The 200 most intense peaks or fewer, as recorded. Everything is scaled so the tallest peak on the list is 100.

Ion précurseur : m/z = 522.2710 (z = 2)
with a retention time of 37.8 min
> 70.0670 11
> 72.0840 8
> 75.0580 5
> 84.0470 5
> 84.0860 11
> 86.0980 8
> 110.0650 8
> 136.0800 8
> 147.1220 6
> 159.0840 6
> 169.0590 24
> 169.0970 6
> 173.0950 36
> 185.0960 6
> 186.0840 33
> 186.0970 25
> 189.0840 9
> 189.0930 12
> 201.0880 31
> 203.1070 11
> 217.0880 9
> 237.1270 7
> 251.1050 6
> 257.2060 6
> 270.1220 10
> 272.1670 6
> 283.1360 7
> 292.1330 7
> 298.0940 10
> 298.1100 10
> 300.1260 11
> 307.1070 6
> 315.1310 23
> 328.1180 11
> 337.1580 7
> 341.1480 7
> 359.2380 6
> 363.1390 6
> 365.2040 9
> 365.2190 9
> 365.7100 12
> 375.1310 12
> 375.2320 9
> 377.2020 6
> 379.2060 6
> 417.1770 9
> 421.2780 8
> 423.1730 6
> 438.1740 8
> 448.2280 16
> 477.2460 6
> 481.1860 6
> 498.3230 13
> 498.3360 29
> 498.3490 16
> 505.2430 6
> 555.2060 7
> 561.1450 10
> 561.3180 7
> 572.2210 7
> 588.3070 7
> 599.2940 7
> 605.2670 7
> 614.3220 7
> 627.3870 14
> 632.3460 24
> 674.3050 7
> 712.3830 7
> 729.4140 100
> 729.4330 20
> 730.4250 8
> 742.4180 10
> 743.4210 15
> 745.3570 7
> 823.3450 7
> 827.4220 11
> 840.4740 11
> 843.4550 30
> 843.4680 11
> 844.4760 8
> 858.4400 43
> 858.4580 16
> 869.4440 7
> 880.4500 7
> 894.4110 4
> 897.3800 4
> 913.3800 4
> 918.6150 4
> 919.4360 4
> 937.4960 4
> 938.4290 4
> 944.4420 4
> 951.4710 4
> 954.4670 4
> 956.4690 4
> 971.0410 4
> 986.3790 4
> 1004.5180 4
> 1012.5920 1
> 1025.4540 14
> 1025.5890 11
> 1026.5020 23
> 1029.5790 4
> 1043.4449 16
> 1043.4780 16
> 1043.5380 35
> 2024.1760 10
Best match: GQEPALRSW, confident
Bond coverage: 6 of 8
Protein: WD repeat-containing protein 62 (WDR62, O43379)
Taxon: Homo sapiens
Residues the ladder does not order: G1-Q2, S8-W9
Matched peaks: 292.1330 y2 +SW, 448.2280 y3 +R, 561.3180 y4 +L, 632.3460 y5 +A, 729.4140 y6 +P, 365.2040 y6(2+), 858.4400 y7 +E, 186.0840 b2 +GQ, 315.1310 b3 +E, 712.3830 y6-NH3, 169.0590 b2-NH3, 70.0670 imm(P), 86.0980 imm(L/I)

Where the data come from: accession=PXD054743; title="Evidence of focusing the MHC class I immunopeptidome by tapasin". The material is from Homo sapiens. Sample conditions: strain: LCL 721.220; material: B-lymphoblast cell line; genotype: HLA-B*44:02 with tapasin; extract: MHC class I immunoaffinity purified peptides, acid eluted; fraction: 5. Take into account that no protease digestion was applied to these peptides. These spectra were measured on TripleTOF 5600.